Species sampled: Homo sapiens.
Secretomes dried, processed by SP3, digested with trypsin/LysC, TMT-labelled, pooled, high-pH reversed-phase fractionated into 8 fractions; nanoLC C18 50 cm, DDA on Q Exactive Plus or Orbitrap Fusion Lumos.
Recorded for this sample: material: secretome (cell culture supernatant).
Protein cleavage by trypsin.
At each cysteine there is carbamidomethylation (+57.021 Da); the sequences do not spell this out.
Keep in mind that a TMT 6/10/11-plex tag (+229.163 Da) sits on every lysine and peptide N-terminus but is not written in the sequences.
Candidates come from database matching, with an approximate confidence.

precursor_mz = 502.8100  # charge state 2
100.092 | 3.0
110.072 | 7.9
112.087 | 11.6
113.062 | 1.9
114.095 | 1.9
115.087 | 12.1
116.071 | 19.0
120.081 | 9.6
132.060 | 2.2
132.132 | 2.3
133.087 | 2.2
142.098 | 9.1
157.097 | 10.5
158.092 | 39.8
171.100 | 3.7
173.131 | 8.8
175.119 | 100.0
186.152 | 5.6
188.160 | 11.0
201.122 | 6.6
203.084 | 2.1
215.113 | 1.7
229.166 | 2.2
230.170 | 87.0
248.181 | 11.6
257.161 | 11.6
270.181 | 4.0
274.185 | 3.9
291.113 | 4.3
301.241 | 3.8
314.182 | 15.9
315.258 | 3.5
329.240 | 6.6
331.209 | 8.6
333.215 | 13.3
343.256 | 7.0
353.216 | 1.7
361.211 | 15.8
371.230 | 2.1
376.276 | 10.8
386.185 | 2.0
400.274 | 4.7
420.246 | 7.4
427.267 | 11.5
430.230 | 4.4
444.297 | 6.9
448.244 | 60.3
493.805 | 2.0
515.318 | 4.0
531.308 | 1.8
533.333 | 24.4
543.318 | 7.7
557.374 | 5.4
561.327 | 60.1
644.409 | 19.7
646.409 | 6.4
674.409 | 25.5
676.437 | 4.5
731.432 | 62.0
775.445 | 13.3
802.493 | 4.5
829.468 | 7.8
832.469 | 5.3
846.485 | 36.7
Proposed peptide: MSILGVR
Confidence: 99%
Molecular formula: C41[13C]4H82N11[15N]O11S; Error: +0.3 ppm; Intensity explained: 72%; Cleavages seen: 6 of 6; From protein: DNA repair protein RAD50 (RAD50, Q92878); Protein's organism: Homo sapiens; Measured neutral mass: 1003.605 Da; Stretches of unproven order: none
Assigned peaks:
112.09: immonium R-NH3
157.10: GV internal
158.09: y(1)-NH3+
175.12: y(1)+
201.12: SI internal
230.17: intact tag
257.16: y(2)-NH3+
270.18: LGV internal
274.19: y(2)+
314.18: y(3)-NH3+
331.21: y(3)+
333.22: a(1)+
361.21: b(1)+
371.23: SILG internal
420.25: a(2)+
427.27: y(4)-NH3+
430.23: b(2)-H2O+
444.30: y(4)+
448.24: b(2)+
493.81: precursor-H2O++
533.33: a(3)+
543.32: b(3)-H2O+
557.37: y(5)+
561.33: b(3)+
644.41: y(6)+
674.41: b(4)+
731.43: b(5)+